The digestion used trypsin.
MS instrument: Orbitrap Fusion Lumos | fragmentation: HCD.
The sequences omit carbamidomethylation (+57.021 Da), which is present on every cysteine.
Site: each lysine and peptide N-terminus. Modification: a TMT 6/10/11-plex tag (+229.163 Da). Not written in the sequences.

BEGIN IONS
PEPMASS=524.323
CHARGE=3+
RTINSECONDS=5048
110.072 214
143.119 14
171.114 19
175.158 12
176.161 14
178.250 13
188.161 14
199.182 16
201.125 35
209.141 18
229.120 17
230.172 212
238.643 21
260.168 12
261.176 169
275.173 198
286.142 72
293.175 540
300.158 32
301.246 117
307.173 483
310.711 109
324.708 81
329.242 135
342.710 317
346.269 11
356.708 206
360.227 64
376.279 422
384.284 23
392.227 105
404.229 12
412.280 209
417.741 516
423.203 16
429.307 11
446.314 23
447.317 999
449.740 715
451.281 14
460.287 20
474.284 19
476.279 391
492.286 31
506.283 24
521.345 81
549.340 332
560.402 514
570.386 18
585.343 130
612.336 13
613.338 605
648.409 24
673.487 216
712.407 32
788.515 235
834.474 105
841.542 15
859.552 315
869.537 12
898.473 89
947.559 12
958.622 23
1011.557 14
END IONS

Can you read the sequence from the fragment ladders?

Precursor m/z 524.323, charge 3+, neutral mass 1569.947 Da.

y ions: C-terminus first, starting mass water plus a proton (19.018):
y1 376.279: +357.261 = K(+229.16)
y2 447.317: +71.038 = A
y3 560.402: +113.085 = L/I
y4 673.487: +113.085 = L/I
y5 788.515: +115.028 = D
y6 859.552: +71.037 = A
y7 958.622: +99.070 = V
The gap from the last y ion to the whole peptide (MH+) is 612.33, which corresponds to a gap of unknown composition

With a proton (1.007) as the starting point, the b ladder from the N-terminus reads:
b1 329.242: +328.235 = V with the terminal +229.16
b2 476.279: +147.037 = M(+15.99)
b3 613.338: +137.059 = H
b4 712.407: +99.069 = V
b? 898.473: +186.066 = a gap that could be W, or A + D, or E + G
b? 1011.557: +113.084 = L/I
Difference between MH+ less water and the last b ion: 541.39 = a gap of unknown composition

The matching peptide is VM(ox)HVADLLAK; 1569.932 Da is its calculated mass. Caveat: nothing in these steps tells L from I.

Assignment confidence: 99%
Marked peaks: 110.072 [imm(H)] | 143.119 [internal-VA-CO] | 171.114 [internal-VA] | 201.125 [internal-DL-CO] | 229.120 [internal-DL] | 230.172 [intact tag] | 286.142 [internal-VAD] | 300.158 [internal-ADL] | 301.246 [a1] | 307.173 [b3(2+)] | 329.242 [b1] | 356.708 [b4(2+)] | 376.279 [y1] | 392.227 [b5(2+)] | 412.280 [b2-CH4SO] | 423.203 [internal-HVAD] | 429.307 [y2-H2O] | 447.317 [y2] | 449.740 [b6(2+)] | 476.279 [b2] | 506.283 [b7(2+)] | 549.340 [b3-CH4SO] | 560.402 [y3] | 585.343 [a3] | 613.338 [b3] | 648.409 [b4-CH4SO] | 673.487 [y4] | 712.407 [b4] | 788.515 [y5] | 834.474 [b6-CH4SO] | 841.542 [y6-H2O] | 859.552 [y6] | 898.473 [b6] | 947.559 [b7-CH4SO] | 958.622 [y7] | 1011.557 [b7]